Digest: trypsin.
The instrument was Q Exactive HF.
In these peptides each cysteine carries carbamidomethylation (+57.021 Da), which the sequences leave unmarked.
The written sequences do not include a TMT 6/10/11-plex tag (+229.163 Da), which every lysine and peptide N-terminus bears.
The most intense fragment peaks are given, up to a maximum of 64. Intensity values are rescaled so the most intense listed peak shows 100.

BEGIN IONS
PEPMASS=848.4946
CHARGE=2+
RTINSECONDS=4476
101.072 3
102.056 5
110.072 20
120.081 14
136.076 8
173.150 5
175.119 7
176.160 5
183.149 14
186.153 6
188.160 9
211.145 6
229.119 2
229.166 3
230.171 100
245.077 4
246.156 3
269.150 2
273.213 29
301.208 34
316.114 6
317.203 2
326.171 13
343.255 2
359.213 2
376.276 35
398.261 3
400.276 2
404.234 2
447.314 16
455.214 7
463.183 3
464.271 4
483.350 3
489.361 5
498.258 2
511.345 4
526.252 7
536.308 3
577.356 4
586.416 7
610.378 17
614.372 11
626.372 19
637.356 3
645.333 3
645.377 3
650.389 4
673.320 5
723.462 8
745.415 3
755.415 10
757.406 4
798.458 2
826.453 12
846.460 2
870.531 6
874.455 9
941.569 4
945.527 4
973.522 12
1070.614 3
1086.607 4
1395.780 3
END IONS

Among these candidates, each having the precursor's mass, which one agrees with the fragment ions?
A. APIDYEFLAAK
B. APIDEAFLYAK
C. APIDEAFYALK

Option: B; peptide: APIDEAFLYAK.

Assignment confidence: 0.99
Explained peaks: imm. E at 102.06, imm. F at 120.08, imm. Y at 136.08, internal-PI-28 at 183.15, internal-PI at 211.15, internal-ID at 229.12, cleaved tag at 230.17, internal-DE at 245.08, a1 at 273.21, b1 at 301.21, internal-DEA at 316.11, internal-PID at 326.17, y1 at 376.28, b2 at 398.26, y2 at 447.31, internal-PIDE at 455.21, internal-DEAF at 463.18, a3 at 483.35, b3 at 511.35, internal-PIDEA at 526.25, y3 at 610.38, b4 at 626.37, internal-PIDEAF at 673.32, y4 at 723.46, b5 at 755.42, a6 at 798.46, b6 at 826.45, y5 at 870.53, y6 at 941.57, a7 at 945.53, b7 at 973.52, y7 at 1070.61, b8 at 1086.61, y10 at 1395.78